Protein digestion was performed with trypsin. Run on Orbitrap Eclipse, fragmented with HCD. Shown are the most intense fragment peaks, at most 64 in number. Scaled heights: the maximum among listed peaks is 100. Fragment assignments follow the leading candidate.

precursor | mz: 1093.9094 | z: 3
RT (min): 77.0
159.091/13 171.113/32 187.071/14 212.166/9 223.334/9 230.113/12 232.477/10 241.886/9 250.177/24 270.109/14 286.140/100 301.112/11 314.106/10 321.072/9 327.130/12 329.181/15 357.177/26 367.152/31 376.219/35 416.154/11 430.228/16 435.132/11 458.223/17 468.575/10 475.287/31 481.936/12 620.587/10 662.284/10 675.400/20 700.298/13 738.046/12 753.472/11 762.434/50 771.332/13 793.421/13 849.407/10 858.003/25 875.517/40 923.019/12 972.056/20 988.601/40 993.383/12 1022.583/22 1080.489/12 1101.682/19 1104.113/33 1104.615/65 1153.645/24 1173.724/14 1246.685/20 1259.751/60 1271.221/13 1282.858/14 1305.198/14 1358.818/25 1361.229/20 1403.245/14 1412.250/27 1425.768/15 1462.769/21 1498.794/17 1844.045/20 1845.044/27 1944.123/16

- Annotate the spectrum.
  {"W immonium": 159.091, "b2": 171.113, "internal DA": 187.071, "internal GTA": 230.113, "b3": 286.140, "internal EGN": 301.112, "a4": 329.181, "b4": 357.177, "y4": 376.219, "internal NDW": 416.154, "a5": 430.228, "b5": 458.223, "y5": 475.287, "y7": 675.400, "y8": 762.434, "y18++": 858.003, "y9": 875.517, "y20++": 972.056, "y10": 988.601, "y21++": 1022.583, "y11": 1101.682, "y22++": 1104.113, "y22++ isotope": 1104.615, "y23++": 1153.645, "y24++": 1246.685, "y13": 1259.751, "y14": 1358.818, "y26++": 1361.229, "y19": 1844.045, "y19 isotope": 1845.044}

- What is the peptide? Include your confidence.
  GIDATTNDWVYTVEGNGKVSALLLSSLVGTAK, very high, 99%

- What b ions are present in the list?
  b2, b3, b4 and b5.

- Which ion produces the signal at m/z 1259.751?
  That peak, m/z 1259.751, is y13: the last 13 residues (SALLLSSLVGTAK), charge 1+.

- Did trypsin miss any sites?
  1 left uncut: after K18.